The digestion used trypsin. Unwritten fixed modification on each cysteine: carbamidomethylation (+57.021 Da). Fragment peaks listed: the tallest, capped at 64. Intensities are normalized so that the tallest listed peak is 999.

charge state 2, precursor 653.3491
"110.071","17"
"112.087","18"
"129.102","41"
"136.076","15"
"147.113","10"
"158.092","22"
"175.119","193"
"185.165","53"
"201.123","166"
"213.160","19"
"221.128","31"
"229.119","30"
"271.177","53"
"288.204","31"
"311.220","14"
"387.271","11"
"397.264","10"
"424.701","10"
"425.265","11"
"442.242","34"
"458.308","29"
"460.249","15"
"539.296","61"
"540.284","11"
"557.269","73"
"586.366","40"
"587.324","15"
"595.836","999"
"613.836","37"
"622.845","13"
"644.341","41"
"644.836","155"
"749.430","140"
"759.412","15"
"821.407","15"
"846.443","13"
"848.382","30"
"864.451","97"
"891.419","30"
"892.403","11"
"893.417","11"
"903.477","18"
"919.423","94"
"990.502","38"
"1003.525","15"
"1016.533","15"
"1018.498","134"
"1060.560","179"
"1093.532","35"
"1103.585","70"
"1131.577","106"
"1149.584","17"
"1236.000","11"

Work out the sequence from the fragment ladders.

Precursor m/z 653.3491, charge 2+, neutral mass 1304.684 Da.

With water plus a proton (19.018) as the starting point, the y ladder from the C-terminus reads:
y1 175.119: +156.101 = R
y2 288.204: +113.085 = L/I
y3 387.271: +99.067 = V
y4 458.308: +71.037 = A
y5 586.366: +128.058 = Q
y6 749.430: +163.064 = Y
y7 864.451: +115.021 = D
End of the y ladder to MH+: 441.24 = an unread stretch

b series, read from the N-terminus, starting from a proton (1.007):
b2 229.119: +228.112 = a gap that fits D + L/I, or E + V, or M + P (order open)
b4 442.242: +213.123 = a gap that fits G + R, or N + V (order open)
b5 557.269: +115.027 = D
b7 848.382: +291.113 = a gap that fits Q + Y (order open)
b8 919.423: +71.041 = A
b9 1018.498: +99.075 = V
b10 1131.577: +113.079 = L/I
Delta mass, final b ion to full peptide (MH+ minus water): 156.10 = R

From these steps alone: (228.112 Da)(213.123 Da)DYQAVLR. Mass does not tell L from I, so L stands for either.

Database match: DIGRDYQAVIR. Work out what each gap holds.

The gap of 228.112 is DI, calculated 228.111.
The gap of 213.123 is GR, calculated 213.123.
Calculated mass 1304.684 Da; observed 1304.684 Da.

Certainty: 99%
Peaks accounted for:
  175.119 y1
  288.204 y2
  387.271 y3
  458.308 y4
  586.366 y5
  749.430 y6
  864.451 y7
  539.296 y9(2+)
  595.836 y10(2+)
  229.119 b2
  442.242 b4
  557.269 b5
  848.382 b7
  424.701 b7(2+)
  919.423 b8
  1018.498 b9
  1131.577 b10
  158.092 y1-NH3
  271.177 y2-NH3
  846.443 y7-H2O
  1003.525 y8-NH3
  1060.560 y9-NH3
  587.324 y10-NH3(2+)
  201.123 a2
  990.502 a9
  1103.585 a10
  644.341 precursor-H2O(2+)
  644.836 precursor-NH3(2+)
  185.165 internal-VI-CO
  213.160 internal-VI
  112.087 imm. R-NH3
  136.076 imm. Y